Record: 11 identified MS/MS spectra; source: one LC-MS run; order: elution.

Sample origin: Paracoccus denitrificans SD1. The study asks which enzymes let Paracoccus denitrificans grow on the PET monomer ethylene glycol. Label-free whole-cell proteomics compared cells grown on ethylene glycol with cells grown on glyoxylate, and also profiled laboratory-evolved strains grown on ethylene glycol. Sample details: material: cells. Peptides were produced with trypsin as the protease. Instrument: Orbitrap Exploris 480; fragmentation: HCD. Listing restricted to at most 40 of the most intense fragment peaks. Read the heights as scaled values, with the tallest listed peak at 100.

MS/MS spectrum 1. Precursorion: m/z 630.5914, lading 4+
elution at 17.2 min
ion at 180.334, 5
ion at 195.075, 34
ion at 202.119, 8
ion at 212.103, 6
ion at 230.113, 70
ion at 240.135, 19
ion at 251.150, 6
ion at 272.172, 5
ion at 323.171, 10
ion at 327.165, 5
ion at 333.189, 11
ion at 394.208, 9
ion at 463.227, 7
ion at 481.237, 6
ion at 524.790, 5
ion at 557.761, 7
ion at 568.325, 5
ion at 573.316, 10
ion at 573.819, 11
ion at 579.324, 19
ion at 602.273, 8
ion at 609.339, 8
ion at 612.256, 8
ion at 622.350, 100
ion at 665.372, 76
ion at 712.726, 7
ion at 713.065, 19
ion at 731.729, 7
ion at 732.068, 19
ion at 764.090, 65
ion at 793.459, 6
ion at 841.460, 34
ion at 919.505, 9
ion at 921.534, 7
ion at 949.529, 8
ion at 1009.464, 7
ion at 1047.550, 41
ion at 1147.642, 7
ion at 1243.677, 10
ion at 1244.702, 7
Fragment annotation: 272.172 [y2], 568.325 [y5], 665.372 [y6], 333.189 [y6^2+], 793.459 [y7], 921.534 [y8], 573.819 [y10^2+], 1243.677 [y11], 622.350 [y11^2+], 841.460 [y16^2+], 712.726 [y21^3+], 731.729 [y22^3+], 764.090 [y23^3+], 573.316 [y23^4+], 230.113 [b2], 327.165 [b3], 481.237 [b5], 212.103 [b2-H2O], 463.227 [b5-H2O], 202.119 [a2], 240.135 [int. PAA], 323.171 [int. QPP], 394.208 [int. AQPP], 579.324 [int. PPQQK]
Match: TQPGPAASKPAAAQPPQQKPPAQPR (prob. 0.99)
Mass error: -1.6 ppm
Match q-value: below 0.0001
Taxon: Paracoccus denitrificans
Neutral mass: 2518.336 Da

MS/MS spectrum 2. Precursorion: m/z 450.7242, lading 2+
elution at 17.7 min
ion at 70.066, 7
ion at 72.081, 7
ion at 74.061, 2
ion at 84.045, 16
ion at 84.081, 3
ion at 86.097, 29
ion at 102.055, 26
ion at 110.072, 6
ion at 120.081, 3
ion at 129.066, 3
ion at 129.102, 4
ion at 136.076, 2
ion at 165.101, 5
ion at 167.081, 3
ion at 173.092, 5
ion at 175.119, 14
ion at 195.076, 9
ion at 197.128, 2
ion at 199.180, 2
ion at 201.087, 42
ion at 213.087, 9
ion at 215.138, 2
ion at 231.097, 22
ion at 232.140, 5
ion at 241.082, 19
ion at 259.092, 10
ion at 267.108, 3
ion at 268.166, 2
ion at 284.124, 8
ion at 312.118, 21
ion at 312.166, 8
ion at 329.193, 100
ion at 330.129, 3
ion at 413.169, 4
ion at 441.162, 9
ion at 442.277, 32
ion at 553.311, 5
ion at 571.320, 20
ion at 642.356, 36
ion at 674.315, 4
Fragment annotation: 175.119 [y1], 232.140 [y2], 329.193 [y3], 442.277 [y4], 571.320 [y5], 642.356 [y6], 259.092 [b2], 330.129 [b3], 312.166 [y3-NH3], 553.311 [y5-H2O], 241.082 [b2-H2O], 312.118 [b3-H2O], 441.162 [b4-H2O], 102.055 [a1], 231.097 [a2], 173.092 [int. EA-CO], 201.087 [int. EA], 268.166 [int. IPG], 70.066 [immonium P], 84.045 [immonium E-H2O], 86.097 [immonium L/I]
Match: EEAEIPGR (prob. 0.99)
Mass error: -1.1 ppm
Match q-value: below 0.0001
Taxon: Paracoccus denitrificans
Neutral mass: 899.434 Da

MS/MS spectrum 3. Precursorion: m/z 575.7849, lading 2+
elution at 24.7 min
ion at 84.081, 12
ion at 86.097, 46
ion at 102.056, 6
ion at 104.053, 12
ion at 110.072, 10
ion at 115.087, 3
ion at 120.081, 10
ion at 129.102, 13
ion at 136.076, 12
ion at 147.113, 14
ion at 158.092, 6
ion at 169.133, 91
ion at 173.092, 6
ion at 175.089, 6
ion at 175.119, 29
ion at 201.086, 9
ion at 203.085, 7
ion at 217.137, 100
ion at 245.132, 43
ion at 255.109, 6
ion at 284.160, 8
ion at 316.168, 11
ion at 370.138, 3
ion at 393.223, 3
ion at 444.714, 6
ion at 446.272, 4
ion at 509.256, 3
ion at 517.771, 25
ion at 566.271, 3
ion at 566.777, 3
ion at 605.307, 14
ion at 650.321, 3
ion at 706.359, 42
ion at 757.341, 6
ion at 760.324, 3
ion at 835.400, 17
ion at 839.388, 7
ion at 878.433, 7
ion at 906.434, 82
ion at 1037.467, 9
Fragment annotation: 147.113 [y1], 605.307 [y6], 706.359 [y7], 835.400 [y8], 906.434 [y9], 1037.467 [y10], 245.132 [b2], 316.168 [b3], 129.102 [y1-H2O], 444.714 [y9-H2O^2+], 217.137 [a2], 566.777 [parent-H2O^2+], 173.092 [int. AE-CO], 175.089 [int. MA-CO], 201.086 [int. AE], 203.085 [int. MA], 84.081 [immonium K-NH3], 86.097 [immonium L/I], 102.056 [immonium E], 104.053 [immonium M]
Match: LMAETGCQAVK (prob. 0.90)
Taxon: Paracoccus denitrificans
Neutral mass: 1149.555 Da

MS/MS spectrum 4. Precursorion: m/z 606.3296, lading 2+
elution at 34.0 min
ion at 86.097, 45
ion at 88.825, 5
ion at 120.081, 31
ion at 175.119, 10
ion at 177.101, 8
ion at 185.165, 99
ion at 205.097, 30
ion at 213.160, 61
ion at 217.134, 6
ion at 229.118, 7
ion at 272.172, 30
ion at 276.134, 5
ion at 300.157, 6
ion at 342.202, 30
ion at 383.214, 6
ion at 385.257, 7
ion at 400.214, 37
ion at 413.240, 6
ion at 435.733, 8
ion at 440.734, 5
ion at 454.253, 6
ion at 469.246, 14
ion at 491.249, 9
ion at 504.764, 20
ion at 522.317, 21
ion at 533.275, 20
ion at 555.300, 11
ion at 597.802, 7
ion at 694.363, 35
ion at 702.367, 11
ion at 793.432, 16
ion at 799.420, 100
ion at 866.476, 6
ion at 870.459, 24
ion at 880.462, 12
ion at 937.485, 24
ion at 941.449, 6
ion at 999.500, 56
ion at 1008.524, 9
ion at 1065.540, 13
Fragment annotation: 175.119 [y1], 383.214 [y3], 454.253 [y4], 555.300 [y5], 702.367 [y6], 799.420 [y7], 400.214 [y7^2+], 870.459 [y8], 435.733 [y8^2+], 999.500 [y9], 213.160 [b2], 342.202 [b3], 413.240 [b4], 491.249 [y9-H2O^2+], 185.165 [a2], 229.118 [int. VE], 300.157 [int. VEA], 86.097 [immonium L/I], 120.081 [immonium F]
Match: LVEAPFTAHAR (prob. 0.99)
Mass error: -1.0 ppm
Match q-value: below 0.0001
Taxon: Paracoccus denitrificans
Neutral mass: 1210.645 Da
Apparently also in the isolation window: FGAGSVGDHLPR/2 at m/z 606.81, with 205.097 [b2], 272.172 [y2], 276.134 [b3], 385.257 [y3], 522.317 [y4], 694.363 [y6], 793.432 [y7], 880.462 [y8], 937.485 [y9], 941.449 [b10], 1008.524 [y10], 1065.540 [y11]

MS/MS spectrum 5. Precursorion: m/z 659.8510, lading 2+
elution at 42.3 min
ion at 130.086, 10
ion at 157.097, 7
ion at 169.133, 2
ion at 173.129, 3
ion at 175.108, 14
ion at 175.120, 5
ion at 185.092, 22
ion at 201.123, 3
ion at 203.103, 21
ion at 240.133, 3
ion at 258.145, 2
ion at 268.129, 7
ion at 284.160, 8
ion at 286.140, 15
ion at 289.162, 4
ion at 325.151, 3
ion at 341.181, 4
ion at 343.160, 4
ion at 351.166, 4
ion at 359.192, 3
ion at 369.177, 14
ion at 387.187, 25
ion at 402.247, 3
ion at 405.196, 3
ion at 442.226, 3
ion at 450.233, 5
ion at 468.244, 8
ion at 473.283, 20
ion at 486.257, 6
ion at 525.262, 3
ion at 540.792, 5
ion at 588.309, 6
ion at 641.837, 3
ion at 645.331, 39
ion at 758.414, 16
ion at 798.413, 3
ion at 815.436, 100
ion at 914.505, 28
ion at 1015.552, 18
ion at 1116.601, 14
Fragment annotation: 175.120 [y1], 289.162 [y2], 402.247 [y3], 473.283 [y4], 588.309 [y5], 645.331 [y6], 758.414 [y7], 815.436 [y8], 914.505 [y9], 1015.552 [y10], 1116.601 [y11], 203.103 [b2], 405.196 [b4], 798.413 [y8-NH3], 185.092 [b2-H2O], 286.140 [b3-H2O], 387.187 [b4-H2O], 486.257 [b5-H2O], 175.108 [a2], 157.097 [int. VG], 173.129 [int. TV-CO], 201.123 [int. TV], 240.133 [int. TVG-H2O], 258.145 [int. TVG], 343.160 [int. GLGD], 359.192 [int. TTVG]
Match: TTTTVGLGDALNR (prob. 0.99)
Mass error: -1.1 ppm
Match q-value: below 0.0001
Taxon: Paracoccus denitrificans
Neutral mass: 1317.687 Da

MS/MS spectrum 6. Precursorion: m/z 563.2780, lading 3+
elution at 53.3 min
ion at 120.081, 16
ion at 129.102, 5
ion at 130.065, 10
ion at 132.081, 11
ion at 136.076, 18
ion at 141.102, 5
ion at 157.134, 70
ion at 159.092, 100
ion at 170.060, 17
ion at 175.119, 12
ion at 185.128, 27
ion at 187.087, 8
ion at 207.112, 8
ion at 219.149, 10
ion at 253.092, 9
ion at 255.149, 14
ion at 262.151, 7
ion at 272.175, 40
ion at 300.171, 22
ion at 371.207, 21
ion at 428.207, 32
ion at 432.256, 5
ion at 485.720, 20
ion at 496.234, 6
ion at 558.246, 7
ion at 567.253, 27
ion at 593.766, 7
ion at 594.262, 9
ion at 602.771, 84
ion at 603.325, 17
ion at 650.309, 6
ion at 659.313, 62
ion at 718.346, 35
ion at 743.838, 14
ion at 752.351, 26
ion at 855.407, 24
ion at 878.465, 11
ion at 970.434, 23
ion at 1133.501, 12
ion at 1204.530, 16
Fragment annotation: 175.119 [y1], 262.151 [y2], 432.256 [y4], 603.325 [y6], 718.346 [y7], 855.407 [y8], 428.207 [y8^2+], 970.434 [y9], 485.720 [y9^2+], 1133.501 [y10], 567.253 [y10^2+], 1204.530 [y11], 602.771 [y11^2+], 659.313 [y12^2+], 752.351 [y13^2+], 185.128 [b2], 371.207 [b3], 558.246 [y10-H2O^2+], 593.766 [y11-H2O^2+], 594.262 [y11-NH3^2+], 650.309 [y12-H2O^2+], 743.838 [y13-NH3^2+], 157.134 [a2], 253.092 [int. DH], 272.175 [int. LW-CO], 300.171 [int. LW], 136.076 [immonium Y], 159.092 [immonium W]
Match: ALWLAYDHDGNAVSR (prob. 0.99)
Mass error: +0.4 ppm
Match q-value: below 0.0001
Taxon: Paracoccus denitrificans
Neutral mass: 1686.812 Da

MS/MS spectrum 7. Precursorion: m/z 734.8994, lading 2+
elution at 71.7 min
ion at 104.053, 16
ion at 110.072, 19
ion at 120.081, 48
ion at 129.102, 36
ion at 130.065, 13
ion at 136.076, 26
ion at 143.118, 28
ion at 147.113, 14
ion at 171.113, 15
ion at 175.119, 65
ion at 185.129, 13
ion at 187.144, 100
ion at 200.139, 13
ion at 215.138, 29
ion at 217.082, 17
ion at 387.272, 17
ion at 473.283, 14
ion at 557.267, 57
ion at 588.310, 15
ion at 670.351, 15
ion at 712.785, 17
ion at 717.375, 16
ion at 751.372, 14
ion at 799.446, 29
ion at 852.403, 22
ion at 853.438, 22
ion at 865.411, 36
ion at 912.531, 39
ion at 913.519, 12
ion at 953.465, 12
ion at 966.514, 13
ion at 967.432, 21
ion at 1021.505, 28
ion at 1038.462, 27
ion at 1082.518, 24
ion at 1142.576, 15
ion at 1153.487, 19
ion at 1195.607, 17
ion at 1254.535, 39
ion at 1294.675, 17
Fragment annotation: 175.119 [y1], 387.272 [y3], 799.446 [y6], 912.531 [y7], 1142.576 [y9], 171.113 [b2], 557.267 [b5], 670.351 [b6], 1082.518 [b9], 1195.607 [b10], 1294.675 [b11], 143.118 [a2]
Match: AVRDDLPWELVR (prob. 0.99)
Mass error: +0.6 ppm
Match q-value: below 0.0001
Taxon: Paracoccus denitrificans
Neutral mass: 1467.784 Da
Apparently also in the isolation window: TITDADGYYFFR/2 at m/z 734.84, with 215.138 [b2], 852.403 [y6], 967.432 [y7], 1038.462 [y8], 1153.487 [y9], 1254.535 [y10]

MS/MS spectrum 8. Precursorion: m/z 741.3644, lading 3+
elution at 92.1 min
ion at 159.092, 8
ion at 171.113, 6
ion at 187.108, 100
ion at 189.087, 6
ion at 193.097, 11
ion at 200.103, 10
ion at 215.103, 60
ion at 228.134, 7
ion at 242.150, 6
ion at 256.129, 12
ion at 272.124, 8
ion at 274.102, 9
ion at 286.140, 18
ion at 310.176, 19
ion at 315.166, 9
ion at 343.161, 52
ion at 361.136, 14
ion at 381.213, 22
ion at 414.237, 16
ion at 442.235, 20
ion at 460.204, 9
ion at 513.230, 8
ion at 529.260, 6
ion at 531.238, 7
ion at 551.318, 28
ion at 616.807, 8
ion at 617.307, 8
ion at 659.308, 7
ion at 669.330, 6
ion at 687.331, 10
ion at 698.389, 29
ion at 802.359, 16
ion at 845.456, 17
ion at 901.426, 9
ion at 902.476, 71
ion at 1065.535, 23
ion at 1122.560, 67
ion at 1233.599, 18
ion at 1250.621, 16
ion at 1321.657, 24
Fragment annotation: 310.176 [y2], 381.213 [y3], 551.318 [y5], 698.389 [y6], 845.456 [y7], 902.476 [y8], 1065.535 [y9], 1122.560 [y10], 1250.621 [y11], 1321.657 [y12], 215.103 [b2], 286.140 [b3], 343.161 [b4], 529.260 [b6], 687.331 [b8], 802.359 [b9], 901.426 [b10], 1233.599 [y11-NH3], 187.108 [a2], 315.166 [a4], 171.113 [int. VA], 189.087 [int. ST], 200.103 [int. AQ], 228.134 [int. VAG], 242.150 [int. GLA], 272.124 [int. GDV], 274.102 [int. TGD], 361.136 [int. STGD]
Match: DVAGVSTGDVAQGYGFFGLAYK (prob. 0.99)
Mass error: +1.0 ppm
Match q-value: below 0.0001
Taxon: Paracoccus denitrificans
Neutral mass: 2221.071 Da

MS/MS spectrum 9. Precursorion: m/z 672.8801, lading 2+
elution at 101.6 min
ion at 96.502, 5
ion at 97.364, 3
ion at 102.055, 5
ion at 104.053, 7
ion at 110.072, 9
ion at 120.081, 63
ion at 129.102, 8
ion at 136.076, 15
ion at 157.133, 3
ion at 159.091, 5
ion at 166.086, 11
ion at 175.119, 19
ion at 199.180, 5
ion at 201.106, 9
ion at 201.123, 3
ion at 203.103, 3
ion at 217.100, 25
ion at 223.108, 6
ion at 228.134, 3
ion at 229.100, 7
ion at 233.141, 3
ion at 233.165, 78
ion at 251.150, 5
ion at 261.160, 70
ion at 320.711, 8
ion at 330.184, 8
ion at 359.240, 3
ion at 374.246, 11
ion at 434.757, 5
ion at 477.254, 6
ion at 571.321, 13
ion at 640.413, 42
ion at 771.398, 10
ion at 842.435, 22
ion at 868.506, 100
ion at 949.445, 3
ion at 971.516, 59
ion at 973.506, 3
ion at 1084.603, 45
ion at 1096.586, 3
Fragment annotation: 175.119 [y1], 640.413 [y6], 320.711 [y6^2+], 868.506 [y8], 434.757 [y8^2+], 971.516 [y9], 1084.603 [y10], 261.160 [b2], 374.246 [b3], 477.254 [b4], 233.165 [a2], 201.106 [int. PM-CO], 217.100 [int. LC], 229.100 [int. PM], 330.184 [int. LLC], 104.053 [immonium M], 120.081 [immonium F]
Match: FLLCPMPGLVVR (prob. 0.90)
Taxon: Paracoccus denitrificans
Neutral mass: 1343.746 Da

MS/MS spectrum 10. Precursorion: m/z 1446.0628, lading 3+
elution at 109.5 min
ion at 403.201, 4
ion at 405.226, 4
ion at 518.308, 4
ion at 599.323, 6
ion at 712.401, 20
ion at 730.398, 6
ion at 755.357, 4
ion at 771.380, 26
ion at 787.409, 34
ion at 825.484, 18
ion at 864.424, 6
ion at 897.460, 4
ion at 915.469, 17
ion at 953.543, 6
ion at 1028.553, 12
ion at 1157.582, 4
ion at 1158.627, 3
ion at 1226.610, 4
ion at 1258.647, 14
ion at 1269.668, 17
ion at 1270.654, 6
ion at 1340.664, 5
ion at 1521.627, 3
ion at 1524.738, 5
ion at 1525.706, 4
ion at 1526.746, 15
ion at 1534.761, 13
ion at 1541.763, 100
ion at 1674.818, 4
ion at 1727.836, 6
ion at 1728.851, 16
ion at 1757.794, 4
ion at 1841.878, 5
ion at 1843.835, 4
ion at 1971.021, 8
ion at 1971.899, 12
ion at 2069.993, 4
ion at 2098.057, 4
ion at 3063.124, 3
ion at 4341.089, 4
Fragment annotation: 405.226 [y3], 518.308 [y4], 730.398 [y6], 787.409 [y7], 915.469 [y8], 1028.553 [y9], 1157.582 [y10], 1258.647 [y11], 1541.763 [y14], 771.380 [y14^2+], 1727.836 [y15], 864.424 [y15^2+], 1841.878 [y16], 2069.993 [y18], 403.201 [b4], 599.323 [b6], 712.401 [b7], 825.484 [b8], 953.543 [b9], 1269.668 [b12], 897.460 [y8-H2O], 1524.738 [y14-NH3]
Match: AMLSPVLIQGMQPGGQLTITTEVENWPGETEIQGPDLMVR (prob. 0.90)
Mass error: +1.8 ppm
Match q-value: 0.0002
Taxon: Paracoccus denitrificans
Neutral mass: 4335.167 Da

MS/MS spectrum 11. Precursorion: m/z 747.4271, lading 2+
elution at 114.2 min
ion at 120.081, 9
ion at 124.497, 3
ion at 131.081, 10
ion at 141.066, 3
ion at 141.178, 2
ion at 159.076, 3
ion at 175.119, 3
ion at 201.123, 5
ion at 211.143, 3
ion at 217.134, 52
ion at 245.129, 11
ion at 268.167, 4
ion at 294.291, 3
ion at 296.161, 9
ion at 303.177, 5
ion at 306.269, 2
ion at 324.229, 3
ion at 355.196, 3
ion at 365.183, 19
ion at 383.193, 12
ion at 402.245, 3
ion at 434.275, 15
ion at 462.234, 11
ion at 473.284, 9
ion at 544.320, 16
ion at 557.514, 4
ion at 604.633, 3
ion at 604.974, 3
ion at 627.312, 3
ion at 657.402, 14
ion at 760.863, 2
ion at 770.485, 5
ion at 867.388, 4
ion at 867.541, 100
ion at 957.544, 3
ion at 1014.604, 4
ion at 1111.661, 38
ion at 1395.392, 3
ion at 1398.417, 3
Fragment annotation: 175.119 [y1], 303.177 [y3], 402.245 [y4], 473.284 [y5], 544.320 [y6], 657.402 [y7], 770.485 [y8], 867.541 [y9], 434.275 [y9^2+], 1014.604 [y10], 1111.661 [y11], 296.161 [b3], 383.193 [b4], 627.312 [b6], 365.183 [b4-H2O], 462.234 [b5-H2O], 268.167 [a3], 355.196 [a4], 131.081 [int. AS-CO], 141.066 [int. AS-H2O], 159.076 [int. AS], 211.143 [int. PL], 217.134 [int. PF-CO], 245.129 [int. PF], 324.229 [int. PLL], 120.081 [immonium F]
Match: [Gln->pyro-Glu]-QLASPFPLLAAVGAR (prob. 0.99)
Mass error: -0.4 ppm
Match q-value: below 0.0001
Taxon: Paracoccus denitrificans
Neutral mass: 1492.840 Da